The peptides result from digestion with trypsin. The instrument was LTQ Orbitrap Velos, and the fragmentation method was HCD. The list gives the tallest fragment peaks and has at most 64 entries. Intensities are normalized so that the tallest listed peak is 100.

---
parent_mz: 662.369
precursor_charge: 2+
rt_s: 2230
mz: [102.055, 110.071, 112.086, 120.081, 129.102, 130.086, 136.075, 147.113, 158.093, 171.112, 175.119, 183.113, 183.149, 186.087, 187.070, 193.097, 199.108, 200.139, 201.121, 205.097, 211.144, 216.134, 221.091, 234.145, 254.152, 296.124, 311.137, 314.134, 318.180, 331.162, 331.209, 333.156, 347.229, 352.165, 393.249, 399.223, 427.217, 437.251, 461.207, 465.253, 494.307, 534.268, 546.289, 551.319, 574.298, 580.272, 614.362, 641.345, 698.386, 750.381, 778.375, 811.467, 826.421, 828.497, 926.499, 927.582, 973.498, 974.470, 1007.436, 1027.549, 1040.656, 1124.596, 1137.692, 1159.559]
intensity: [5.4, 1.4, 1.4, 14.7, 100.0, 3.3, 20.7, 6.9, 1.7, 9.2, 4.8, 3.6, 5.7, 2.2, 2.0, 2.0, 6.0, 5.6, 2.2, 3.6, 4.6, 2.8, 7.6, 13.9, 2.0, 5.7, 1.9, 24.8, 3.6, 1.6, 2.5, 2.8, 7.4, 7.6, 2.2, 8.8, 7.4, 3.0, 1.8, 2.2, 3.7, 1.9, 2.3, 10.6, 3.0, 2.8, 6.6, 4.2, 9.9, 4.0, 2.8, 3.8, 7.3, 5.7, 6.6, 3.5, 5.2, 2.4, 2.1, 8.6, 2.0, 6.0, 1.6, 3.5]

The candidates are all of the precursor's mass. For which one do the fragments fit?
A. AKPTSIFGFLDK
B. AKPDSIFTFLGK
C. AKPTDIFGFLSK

(C)
b and y ion matches: 5 for A, 4 for B and 10 for C.

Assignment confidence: 99%
Fragment matches: 120.081: F immonium | 129.102: y(1)-H2O | 130.086: y(1)-NH3 | 147.113: y(1) | 183.113: b(2)-NH3 | 200.139: b(2) | 216.134: y(2)-H2O | 234.145: y(2) | 296.124: internal-PTD-H2O | 314.134: internal-PTD | 318.180: internal-IFG | 347.229: y(3) | 352.165: internal-FGF | 427.217: internal-PTDI | 465.253: internal-IFGF | 551.319: y(5) | 698.386: y(6) | 811.467: y(7) | 926.499: y(8) | 1027.549: y(9) | 1124.596: y(10)